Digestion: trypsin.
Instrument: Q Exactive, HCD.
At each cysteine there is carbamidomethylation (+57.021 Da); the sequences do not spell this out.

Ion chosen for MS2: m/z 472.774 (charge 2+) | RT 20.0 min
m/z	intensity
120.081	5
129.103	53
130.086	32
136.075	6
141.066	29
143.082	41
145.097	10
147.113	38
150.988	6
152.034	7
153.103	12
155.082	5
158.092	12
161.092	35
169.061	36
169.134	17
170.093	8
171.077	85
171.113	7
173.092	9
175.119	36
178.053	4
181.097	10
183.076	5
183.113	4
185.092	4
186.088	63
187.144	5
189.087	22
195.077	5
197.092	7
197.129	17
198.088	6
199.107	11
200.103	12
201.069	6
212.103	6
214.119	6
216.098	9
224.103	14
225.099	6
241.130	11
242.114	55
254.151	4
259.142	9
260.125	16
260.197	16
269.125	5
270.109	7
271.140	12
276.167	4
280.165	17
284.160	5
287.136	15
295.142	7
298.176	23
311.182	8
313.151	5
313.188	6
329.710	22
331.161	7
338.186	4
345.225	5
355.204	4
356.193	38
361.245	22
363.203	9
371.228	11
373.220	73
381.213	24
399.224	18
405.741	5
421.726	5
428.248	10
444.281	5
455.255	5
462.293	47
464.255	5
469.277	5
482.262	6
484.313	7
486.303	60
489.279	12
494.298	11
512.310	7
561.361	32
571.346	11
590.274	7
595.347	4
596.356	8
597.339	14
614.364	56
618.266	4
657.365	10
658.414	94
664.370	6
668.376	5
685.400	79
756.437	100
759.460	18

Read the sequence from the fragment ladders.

With m/z 472.774 and charge 2+, the precursor has a neutral mass of 943.533 Da.

y ions, from the C-terminus, starting at water plus a proton (19.018):
y1 147.113: +128.095 = K
y2 260.197: +113.084 = L/I
y3 361.245: +101.048 = T
y4 462.293: +101.048 = T
y5 561.361: +99.068 = V
y6 658.414: +97.053 = P
y7 759.460: +101.046 = T
Difference between MH+ and the last y ion: 185.08 = a gap that could be A + N, or G + Q

Start at 1.007 (a proton) and follow the b series from the N-terminus:
b2 186.088: +185.081 = a gap that could be A + N, or G + Q
b3 287.136: +101.048 = T

These singly charged ions give only part of the sequence: [185.081 Da]TPVTTLK. Leu and Ile weigh the same, so both are written L.

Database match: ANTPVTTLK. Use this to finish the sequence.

185.081 = AN (calculated 185.080)
The whole peptide comes to 943.534 Da, against 943.533 measured.

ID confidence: near certain
Interpreted peaks: [(147.113, "y1"), (260.197, "y2"), (361.245, "y3"), (462.293, "y4"), (561.361, "y5"), (658.414, "y6"), (329.710, "y6^2+"), (759.460, "y7"), (186.088, "b2"), (287.136, "b3"), (129.103, "y1-H2O"), (130.086, "y1-NH3"), (444.281, "y4-H2O"), (371.228, "y7-H2O^2+"), (428.248, "y8-H2O^2+"), (169.061, "b2-NH3"), (269.125, "b3-H2O"), (270.109, "b3-NH3"), (158.092, "a2"), (259.142, "a3"), (280.165, "int(TPV-H2O)"), (295.142, "int(NTP-H2O)"), (298.176, "int(TPV)"), (313.151, "int(NTP)"), (399.224, "int(TPVT)"), (512.310, "int(PVTTL)")]